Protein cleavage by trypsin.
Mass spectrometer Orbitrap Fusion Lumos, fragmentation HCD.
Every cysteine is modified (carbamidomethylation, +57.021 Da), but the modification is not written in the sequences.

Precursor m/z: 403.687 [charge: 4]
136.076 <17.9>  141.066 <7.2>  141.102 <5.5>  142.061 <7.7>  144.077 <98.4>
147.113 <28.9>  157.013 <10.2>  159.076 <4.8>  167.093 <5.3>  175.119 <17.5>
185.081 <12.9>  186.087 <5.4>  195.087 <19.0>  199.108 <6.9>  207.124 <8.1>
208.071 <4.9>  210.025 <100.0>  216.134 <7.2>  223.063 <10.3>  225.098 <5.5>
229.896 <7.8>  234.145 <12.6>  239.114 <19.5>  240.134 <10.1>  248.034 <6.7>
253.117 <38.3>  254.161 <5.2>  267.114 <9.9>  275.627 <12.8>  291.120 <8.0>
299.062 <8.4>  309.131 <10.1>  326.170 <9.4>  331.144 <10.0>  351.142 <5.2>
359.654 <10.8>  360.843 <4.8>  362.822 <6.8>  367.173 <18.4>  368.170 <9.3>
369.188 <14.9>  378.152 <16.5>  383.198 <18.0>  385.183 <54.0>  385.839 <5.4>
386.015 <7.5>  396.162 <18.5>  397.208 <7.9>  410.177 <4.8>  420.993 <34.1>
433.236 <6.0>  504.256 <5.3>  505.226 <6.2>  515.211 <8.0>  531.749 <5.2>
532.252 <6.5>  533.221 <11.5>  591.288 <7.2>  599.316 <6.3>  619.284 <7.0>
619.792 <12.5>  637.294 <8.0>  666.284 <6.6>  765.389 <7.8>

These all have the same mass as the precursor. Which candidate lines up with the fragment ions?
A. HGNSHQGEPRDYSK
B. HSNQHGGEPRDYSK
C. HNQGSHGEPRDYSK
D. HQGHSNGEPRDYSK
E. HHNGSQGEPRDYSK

Candidate A.

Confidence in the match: high, 99%
Peak identities: imm. Y 136.076 | y1 147.113 | a2 167.093 | b2 195.087 | y3^2 199.108 | y2-H2O 216.134 | y2 234.145 | b5^2 267.114 | b3-H2O 291.120 | b3 309.131 | b6^2 331.144 | b7-NH3^2 351.142 | b7^2 359.654 | a4 368.170 | int(PRD) 369.188 | b4-H2O 378.152 | y6^2 383.198 | b4 396.162 | y3 397.208 | int(SHQG) 410.177 | a5 505.226 | b5-H2O 515.211 | y9-NH3^2 531.749 | int(PRDY) 532.252 | b5 533.221 | int(PRDYS) 619.284 | y6 765.389